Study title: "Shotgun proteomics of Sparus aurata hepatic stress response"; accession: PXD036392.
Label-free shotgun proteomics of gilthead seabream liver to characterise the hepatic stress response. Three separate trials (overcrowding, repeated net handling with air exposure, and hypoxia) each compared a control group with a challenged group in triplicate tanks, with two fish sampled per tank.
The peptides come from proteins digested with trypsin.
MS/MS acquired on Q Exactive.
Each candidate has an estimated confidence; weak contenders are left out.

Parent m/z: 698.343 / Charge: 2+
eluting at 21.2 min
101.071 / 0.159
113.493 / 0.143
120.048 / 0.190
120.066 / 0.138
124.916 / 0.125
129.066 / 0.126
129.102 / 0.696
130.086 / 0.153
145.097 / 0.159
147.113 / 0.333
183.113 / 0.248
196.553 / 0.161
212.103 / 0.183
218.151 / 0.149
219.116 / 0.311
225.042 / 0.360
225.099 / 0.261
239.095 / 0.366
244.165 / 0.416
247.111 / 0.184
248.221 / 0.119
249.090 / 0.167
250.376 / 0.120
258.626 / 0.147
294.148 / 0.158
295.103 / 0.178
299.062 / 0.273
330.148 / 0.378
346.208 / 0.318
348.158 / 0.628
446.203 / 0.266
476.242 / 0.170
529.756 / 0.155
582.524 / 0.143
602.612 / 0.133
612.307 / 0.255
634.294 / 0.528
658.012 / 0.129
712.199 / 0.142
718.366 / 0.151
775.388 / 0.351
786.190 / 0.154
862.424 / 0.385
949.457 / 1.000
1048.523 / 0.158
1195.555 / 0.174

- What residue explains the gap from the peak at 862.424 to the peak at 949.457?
  The interval measures 87.033 and matches serine (S), residue mass 87.032.

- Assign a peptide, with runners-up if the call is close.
  VTM[+15.9949]VSSGGSEVGAAK (confidence 0.99)

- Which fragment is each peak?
  y11 = 949.457, y1-H2O = 129.102, b3 = 348.158, y10 = 862.424, b3-H2O = 330.148, y9 = 775.388, y1 = 147.113, y4 = 346.208, b2-H2O = 183.113, y13 = 1195.555, y12 = 1048.523, y1-NH3 = 130.086, y8 = 718.366, y2 = 218.151

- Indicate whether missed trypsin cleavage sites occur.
  No.

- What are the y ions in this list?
  y1, y2, y4, y8, y9, y10, y11, y12 and y13.

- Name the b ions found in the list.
  b3.